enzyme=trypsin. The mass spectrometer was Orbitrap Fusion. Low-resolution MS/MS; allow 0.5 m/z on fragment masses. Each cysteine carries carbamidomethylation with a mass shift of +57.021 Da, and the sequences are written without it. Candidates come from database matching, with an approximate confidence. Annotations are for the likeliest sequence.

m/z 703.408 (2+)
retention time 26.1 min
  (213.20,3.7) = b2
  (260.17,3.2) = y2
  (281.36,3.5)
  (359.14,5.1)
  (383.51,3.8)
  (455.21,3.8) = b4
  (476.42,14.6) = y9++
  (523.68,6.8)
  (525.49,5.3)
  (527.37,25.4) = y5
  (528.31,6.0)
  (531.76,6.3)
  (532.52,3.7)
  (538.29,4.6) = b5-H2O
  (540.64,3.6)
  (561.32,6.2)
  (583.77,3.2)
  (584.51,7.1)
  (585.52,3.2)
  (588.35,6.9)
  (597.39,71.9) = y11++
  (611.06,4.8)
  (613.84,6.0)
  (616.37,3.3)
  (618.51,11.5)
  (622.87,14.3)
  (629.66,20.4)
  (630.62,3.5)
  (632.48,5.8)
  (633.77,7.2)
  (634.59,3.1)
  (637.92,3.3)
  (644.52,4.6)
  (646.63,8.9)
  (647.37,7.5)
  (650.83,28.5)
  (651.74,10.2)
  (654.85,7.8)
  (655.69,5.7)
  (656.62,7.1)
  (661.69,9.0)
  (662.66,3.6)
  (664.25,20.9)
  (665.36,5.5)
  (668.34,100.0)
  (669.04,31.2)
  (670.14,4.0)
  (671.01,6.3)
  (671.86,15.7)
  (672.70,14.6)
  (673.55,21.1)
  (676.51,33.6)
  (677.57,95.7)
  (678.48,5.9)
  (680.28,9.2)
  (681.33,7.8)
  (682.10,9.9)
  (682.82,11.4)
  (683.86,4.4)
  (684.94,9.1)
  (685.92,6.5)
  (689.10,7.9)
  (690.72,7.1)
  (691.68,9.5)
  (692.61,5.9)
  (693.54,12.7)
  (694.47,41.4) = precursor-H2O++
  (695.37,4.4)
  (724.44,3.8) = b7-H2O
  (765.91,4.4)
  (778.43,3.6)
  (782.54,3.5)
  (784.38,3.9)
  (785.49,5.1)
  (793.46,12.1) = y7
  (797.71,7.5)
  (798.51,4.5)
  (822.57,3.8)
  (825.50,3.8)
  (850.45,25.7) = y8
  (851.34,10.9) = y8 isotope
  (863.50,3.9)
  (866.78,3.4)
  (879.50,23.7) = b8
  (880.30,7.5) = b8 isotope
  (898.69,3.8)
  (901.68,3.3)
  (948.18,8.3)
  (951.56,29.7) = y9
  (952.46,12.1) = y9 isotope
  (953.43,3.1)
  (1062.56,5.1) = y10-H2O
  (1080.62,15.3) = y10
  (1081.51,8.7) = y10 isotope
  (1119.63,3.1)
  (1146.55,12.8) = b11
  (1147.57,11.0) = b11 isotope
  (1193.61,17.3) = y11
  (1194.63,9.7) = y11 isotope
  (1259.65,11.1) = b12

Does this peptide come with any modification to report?
No reportable modification.

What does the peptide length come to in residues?
13 residues in total.

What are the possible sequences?
LVLETGEHPAVLK
Confidence in the match: very high, 99%

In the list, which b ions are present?
b2, b4, b8, b11 and b12.

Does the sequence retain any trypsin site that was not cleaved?
No missed sites.

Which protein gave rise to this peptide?
Pyrroline-5-carboxylate reductase (proC, A0AAC9QVC7), residues 214 to 226.

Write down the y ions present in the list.
y2, y5, y7, y8, y9, y10 and y11.